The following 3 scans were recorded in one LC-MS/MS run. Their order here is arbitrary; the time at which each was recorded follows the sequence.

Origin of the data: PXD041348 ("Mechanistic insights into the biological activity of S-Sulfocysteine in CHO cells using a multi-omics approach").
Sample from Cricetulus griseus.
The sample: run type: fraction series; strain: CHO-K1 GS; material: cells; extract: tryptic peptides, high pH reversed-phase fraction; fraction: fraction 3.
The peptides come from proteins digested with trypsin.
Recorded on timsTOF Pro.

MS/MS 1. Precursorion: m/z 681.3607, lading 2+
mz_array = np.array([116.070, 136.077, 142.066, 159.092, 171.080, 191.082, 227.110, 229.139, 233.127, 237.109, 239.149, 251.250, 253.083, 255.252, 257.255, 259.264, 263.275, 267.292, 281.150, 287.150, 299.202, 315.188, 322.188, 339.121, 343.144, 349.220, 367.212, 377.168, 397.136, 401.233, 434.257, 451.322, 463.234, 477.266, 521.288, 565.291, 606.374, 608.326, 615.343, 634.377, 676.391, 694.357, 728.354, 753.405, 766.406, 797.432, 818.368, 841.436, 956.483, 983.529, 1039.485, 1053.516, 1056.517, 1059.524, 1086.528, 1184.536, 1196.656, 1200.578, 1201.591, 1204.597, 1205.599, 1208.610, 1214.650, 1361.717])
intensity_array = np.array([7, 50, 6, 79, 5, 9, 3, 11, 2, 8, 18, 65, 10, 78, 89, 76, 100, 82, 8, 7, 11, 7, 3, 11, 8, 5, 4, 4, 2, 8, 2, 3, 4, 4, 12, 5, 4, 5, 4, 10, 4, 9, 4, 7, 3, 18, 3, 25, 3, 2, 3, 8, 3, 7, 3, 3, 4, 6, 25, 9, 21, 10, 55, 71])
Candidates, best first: {"[TMTpro]-TDLYWGRF": "secure"}
Fragment assignments: 159.092: immonium W; 1361.717: precursor+; 136.077: immonium Y; 841.436: y6+; 797.432: b4+; 521.288: b2+; 634.377: b3+; 565.291: y4+; 606.374: a3+; 728.354: y5+; 1196.656: b7+; 322.188: y2+; 983.529: b5+
Recorded at 120.9 min

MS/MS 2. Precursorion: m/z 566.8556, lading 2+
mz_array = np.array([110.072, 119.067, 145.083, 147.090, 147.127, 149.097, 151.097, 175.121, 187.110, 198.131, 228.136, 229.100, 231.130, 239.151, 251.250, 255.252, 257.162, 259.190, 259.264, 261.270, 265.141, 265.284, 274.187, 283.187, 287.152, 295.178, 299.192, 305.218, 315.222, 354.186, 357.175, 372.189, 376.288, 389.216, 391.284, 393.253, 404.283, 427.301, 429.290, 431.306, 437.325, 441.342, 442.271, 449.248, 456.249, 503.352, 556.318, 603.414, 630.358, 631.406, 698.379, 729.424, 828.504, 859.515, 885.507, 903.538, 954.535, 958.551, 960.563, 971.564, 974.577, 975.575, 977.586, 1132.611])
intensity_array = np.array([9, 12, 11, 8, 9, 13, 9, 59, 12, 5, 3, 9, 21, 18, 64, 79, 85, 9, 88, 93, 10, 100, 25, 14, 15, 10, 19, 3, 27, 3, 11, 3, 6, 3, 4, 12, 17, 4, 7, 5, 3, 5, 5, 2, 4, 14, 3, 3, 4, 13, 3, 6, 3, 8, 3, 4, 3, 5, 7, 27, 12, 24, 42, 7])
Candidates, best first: {"[TMTpro]-VVQLDVR": "secure"}
Fragment assignments: 257.162: y2-NH3+; 175.121: y1+; 274.187: y2+; 404.283: b1+; 503.352: b2+; 631.406: b3+; 357.175: int. QLD; 859.515: b5+; 376.288: a1+; 729.424: y6+; 456.249: int. VQLD; 630.358: y5+; 372.189: y3-NH3+; 389.216: y3+; 603.414: a3+
Recorded at 87.8 min

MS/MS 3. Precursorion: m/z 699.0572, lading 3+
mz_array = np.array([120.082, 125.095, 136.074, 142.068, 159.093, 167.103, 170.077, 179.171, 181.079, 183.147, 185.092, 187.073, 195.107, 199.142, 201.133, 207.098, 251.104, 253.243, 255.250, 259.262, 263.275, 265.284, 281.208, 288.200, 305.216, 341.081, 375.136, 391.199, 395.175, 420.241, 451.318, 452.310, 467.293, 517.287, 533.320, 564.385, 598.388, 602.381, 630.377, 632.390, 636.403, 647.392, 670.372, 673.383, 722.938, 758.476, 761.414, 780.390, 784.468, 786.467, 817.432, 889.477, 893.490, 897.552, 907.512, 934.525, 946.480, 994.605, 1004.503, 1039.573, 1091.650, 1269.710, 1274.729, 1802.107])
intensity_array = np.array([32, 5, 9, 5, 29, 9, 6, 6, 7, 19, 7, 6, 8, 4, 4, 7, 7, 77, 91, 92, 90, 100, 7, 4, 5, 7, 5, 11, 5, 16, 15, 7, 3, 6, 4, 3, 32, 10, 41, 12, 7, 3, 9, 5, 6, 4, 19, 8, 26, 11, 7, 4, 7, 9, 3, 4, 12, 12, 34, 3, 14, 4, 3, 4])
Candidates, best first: {"[TMTpro]-DPLMQDPPLWFK[TMTpro]": "secure"}
Fragment assignments: 630.377: b3+; 1004.503: b6+; 120.082: immonium F; 598.388: y2+; 159.093: immonium W; 784.468: y3+; 761.414: b4+; 420.241: b1+; 451.318: y1+; 1091.650: y6+; 994.605: y5+; 602.381: a3+; 897.552: y4+; 305.216: cleaved tag; 375.136: int. MQD; 889.477: b5+
Recorded at 159.7 min